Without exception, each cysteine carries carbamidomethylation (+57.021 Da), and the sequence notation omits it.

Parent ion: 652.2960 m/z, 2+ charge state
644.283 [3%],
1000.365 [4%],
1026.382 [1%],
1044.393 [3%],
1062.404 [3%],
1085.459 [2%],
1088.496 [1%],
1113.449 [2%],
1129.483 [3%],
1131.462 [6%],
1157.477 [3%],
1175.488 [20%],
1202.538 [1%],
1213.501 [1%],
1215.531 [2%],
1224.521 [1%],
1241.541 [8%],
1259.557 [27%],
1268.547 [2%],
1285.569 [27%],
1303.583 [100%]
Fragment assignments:
| m/z | ion |
|---|---|
| 1088.50 | y9+ |
| 1202.54 | y10+ |
| 1044.39 | b9+ |
| 1157.48 | b10+ |
| 1026.38 | b9-H2O+ |
| 1129.48 | a10+ |
| 1303.58 | p+ |
Sequence: TNAENEFVTIK, carrying a calcium ion in place of two protons (+37.947 Da) at an undetermined site - 0.40

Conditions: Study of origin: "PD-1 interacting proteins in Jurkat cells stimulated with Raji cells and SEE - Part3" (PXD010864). The sample was obtained from Homo sapiens. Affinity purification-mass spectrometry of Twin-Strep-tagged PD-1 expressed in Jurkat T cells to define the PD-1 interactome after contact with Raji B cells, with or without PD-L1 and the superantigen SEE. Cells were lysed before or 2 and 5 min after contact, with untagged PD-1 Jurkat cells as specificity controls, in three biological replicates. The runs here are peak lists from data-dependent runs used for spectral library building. Sample conditions: strain: Jurkat T cells with Raji B cells; material: cell lysate; extract: Strep-Tactin affinity purification of PD-1 complexes. Digestion enzyme: trypsin. Measurements were performed with Orbitrap Fusion Lumos as the instrument. Peaks come from MaxQuant's processed lists, in which most multiply charged fragments are given as 1+.